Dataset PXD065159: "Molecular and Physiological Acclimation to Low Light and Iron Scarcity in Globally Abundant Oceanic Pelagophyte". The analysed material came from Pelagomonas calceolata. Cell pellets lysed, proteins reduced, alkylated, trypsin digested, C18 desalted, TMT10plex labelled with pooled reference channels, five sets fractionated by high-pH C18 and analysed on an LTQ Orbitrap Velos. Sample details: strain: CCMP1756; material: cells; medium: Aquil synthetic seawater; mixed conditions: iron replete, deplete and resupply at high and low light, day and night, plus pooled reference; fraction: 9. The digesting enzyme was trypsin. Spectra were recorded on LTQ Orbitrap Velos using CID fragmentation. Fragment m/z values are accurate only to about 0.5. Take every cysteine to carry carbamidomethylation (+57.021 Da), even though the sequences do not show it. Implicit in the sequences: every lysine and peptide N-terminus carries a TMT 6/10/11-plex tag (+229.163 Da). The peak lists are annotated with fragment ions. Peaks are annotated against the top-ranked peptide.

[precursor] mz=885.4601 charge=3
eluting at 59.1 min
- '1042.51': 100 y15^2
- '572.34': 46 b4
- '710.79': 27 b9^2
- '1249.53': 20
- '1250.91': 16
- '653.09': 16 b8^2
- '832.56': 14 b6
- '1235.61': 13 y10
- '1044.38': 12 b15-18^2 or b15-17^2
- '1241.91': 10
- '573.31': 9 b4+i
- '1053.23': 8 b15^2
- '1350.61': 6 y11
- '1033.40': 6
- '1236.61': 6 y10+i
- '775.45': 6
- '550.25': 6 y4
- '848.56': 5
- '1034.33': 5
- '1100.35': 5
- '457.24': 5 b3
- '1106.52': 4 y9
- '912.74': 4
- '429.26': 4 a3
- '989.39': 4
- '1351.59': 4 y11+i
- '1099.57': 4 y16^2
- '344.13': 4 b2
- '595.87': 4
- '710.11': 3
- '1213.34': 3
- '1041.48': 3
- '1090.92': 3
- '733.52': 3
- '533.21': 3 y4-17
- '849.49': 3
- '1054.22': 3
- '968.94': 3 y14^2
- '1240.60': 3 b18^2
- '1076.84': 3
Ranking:
1. GGLDFLKDDENINSQPFMR, probability 99%
Mods: only the fixed ones
Elemental formula: C111[13C]8H186N28[15N]2O36S
Calculated monoisotopic mass: 2653.3576 Da
Error: +0.3 ppm
Intensity explained: 73%
Measured neutral mass: 2653.358 Da